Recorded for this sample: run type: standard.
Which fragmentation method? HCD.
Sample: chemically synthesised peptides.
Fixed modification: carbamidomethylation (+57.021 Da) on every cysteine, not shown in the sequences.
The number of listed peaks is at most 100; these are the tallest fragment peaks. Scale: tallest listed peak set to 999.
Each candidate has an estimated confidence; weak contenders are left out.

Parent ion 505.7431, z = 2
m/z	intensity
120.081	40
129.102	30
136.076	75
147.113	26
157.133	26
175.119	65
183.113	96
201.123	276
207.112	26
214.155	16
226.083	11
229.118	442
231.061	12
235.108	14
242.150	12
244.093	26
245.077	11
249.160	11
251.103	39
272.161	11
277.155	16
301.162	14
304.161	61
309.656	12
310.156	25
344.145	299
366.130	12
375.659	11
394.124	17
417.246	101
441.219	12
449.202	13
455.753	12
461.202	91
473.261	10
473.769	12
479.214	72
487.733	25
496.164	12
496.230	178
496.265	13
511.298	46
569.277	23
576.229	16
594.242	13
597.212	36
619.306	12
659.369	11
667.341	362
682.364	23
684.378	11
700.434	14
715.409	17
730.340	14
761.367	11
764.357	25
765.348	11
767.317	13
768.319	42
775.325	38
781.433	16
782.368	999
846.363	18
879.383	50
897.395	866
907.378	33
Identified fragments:
- 175.119: y1 +R
- 304.161: y2 +E
- 417.246: y3 +L
- 667.341: y5 +YS
- 782.368: y6 +D
- 897.395: y7 +D
- 449.202: y7++
- 229.118: b2 +LD
- 344.145: b3 +D
- 594.242: b5 +YS
- 764.357: y6-H2O
- 765.348: y6-NH3
- 879.383: y7-H2O
- 576.229: b5-H2O
- 201.123: a2
- 231.061: internal DD
- 251.103: internal YS
- 366.130: internal DYS
- 394.124: internal DDY
- 479.214: internal DYSL
- 136.076: immonium Y
Candidate sequences:
1) LDDYSLER 0.99
Mods: none
Molecular formula: C43H67N11O17
Theoretical neutral mass: 1009.4716 Da
Precursor error: +0.0 ppm
Backbone bonds with an ion: 6 of 7